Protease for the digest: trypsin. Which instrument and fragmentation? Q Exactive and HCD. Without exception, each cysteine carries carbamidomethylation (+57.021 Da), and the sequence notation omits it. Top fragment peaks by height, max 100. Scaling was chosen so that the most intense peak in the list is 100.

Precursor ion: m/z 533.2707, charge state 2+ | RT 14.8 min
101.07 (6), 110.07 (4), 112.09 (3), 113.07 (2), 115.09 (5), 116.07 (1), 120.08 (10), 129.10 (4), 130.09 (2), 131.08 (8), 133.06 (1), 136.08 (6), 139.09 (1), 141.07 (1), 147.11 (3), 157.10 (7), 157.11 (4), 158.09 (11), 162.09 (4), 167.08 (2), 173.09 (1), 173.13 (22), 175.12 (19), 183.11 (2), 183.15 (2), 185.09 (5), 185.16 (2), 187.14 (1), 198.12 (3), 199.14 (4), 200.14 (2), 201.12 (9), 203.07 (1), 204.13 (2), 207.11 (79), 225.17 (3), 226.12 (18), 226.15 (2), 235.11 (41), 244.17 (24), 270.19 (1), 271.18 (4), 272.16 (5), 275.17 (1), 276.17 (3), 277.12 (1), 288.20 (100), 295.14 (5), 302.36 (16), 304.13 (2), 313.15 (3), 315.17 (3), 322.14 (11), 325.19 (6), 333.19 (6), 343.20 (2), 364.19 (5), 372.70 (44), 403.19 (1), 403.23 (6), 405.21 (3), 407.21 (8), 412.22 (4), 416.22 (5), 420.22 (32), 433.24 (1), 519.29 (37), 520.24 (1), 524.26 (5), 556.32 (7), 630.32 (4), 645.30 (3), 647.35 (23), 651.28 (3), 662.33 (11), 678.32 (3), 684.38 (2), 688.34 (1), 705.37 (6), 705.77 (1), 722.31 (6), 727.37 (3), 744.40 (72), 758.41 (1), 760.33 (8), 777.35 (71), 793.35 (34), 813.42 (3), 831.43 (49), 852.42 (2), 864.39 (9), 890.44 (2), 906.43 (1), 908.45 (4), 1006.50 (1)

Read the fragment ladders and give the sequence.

Since the precursor at m/z 533.2707 has charge 2+, its neutral mass is 1064.527 Da.

y-ion ladder, read starting at the C-terminus, from H2O plus a proton (19.018):
y1 175.12: +156.10 = R
y2 276.17: +101.05 = T
y3 333.19: +57.02 = G
y4 420.22: +87.03 = S
y5 519.29: +99.07 = V
y6 647.35: +128.06 = Q
y7 744.40: +97.05 = P
y8 831.43: +87.03 = S
Last y ion to MH+: 234.10 = a gap that could be A + Y, or F + S, or H + P

b ladder as read from the N-terminus, with a proton (1.007) as the base:
b2 235.11: +234.10 = a gap that could be A + Y, or F + S, or H + P
b3 322.14: +87.03 = S

Result: [234.10]SPQVSGTR, incomplete where a mass is shown.

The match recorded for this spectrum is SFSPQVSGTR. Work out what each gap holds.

234.10: SF, 234.100 by calculation
Total: 1064.525 Da calculated, 1064.527 Da from the precursor.

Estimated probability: 99%
Explained peaks: 175.12 = y1, 276.17 = y2, 333.19 = y3, 420.22 = y4, 519.29 = y5, 647.35 = y6, 744.40 = y7, 372.70 = y7 2+, 831.43 = y8, 416.22 = y8 2+, 235.11 = b2, 322.14 = b3, 157.11 = y1-H2O, 158.09 = y1-NH3, 403.19 = y4-NH3, 630.32 = y6-NH3, 727.37 = y7-NH3, 364.19 = y7-NH3 2+, 813.42 = y8-H2O, 407.21 = y8-H2O 2+, 304.13 = b3-H2O, 207.11 = a2, 524.26 = parent-H2O 2+, 157.10 = int(SP-CO), 167.08 = int(SP-H2O), 185.09 = int(SP), 198.12 = int(PQ-CO), 226.12 = int(PQ), 295.14 = int(SPQ-H2O), 313.15 = int(SPQ), 325.19 = int(PQV), 412.22 = int(SPQV), 101.07 = Imm-Q, 112.09 = Imm-R-NH3, 120.08 = Imm-F
Another precursor seems to contribute: SLADNMSAAGK, 2+, precursor 532.76. Ions: 147.11 = y1, 201.12 = b2, 204.13 = y2, 272.16 = b3, 275.17 = y3, 433.24 = y5, 678.32 = y7, 793.35 = y8, 864.39 = y9